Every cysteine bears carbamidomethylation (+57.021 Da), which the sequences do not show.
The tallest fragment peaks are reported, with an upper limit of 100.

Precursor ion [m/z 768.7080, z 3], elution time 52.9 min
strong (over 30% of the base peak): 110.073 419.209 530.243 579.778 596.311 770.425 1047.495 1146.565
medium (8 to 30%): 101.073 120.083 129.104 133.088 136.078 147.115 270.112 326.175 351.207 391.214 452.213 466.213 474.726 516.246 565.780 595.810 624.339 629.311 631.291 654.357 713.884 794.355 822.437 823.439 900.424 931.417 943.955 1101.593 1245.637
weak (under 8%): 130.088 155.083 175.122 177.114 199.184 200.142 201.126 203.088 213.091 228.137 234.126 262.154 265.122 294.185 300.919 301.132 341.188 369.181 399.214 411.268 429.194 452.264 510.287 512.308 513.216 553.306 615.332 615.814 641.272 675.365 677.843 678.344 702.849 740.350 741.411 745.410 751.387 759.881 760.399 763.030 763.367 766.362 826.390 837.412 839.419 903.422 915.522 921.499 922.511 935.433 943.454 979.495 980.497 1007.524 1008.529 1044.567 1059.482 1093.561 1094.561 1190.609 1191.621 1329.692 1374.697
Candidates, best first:
1. [Gln->pyro-Glu]-QGIHPDYHQVVFMDTTTGFK | 99%
Formula: C105H150N26O31S; Monoisotopic mass: 2303.0681 Da; Precursor error: +14.8 ppm; Source protein: Large ribosomal subunit protein bL31B (rpmE2, A0AAW9JW86); Location: 3-22; Taxon: Carnobacterium maltaromaticum; Measured neutral mass: 2303.102 Da
Annotated peaks: 101.073 is imm(Q), 110.073 is imm(H), 120.083 is imm(F), 129.104 is y1-H2O, 130.088 is y1-NH3, 136.078 is imm(Y), 147.115 is y1, 200.142 is internal-QV-CO, 213.091 is internal-PD, 228.137 is internal-QV, 265.122 is b3-NH3, 294.185 is y2, 301.132 is internal-YH, 351.207 is y3, 391.214 is a4, 419.209 is b4, 429.194 is internal-YHQ, 466.213 is b8++, 513.216 is internal-HPDY, 530.243 is b9++, 553.306 is y5, 579.778 is b10++, 629.311 is b11++, 631.291 is b6, 641.272 is internal-PDYHQ, 654.357 is y6, 678.344 is y12-H2O++, 702.849 is b12++, 740.350 is internal-PDYHQV, 763.030 is p-NH3+++, 763.367 is p-NH3+++ M+1, 766.362 is a7, 794.355 is b7, 837.412 is y14++, 900.424 is y8, 903.422 is a8, 931.417 is b8, 943.454 is y16++, 943.955 is y16++ M+1, 1047.495 is y9, 1059.482 is b9, 1146.565 is y10, 1245.637 is y11

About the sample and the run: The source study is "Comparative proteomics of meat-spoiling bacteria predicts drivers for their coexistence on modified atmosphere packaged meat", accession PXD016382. The sample: material: bacterial cells; medium: meat simulation medium; time: exponential growth phase. Protease used: trypsin. Peptides were fragmented with HCD and the spectra were recorded on Q Exactive HF-X.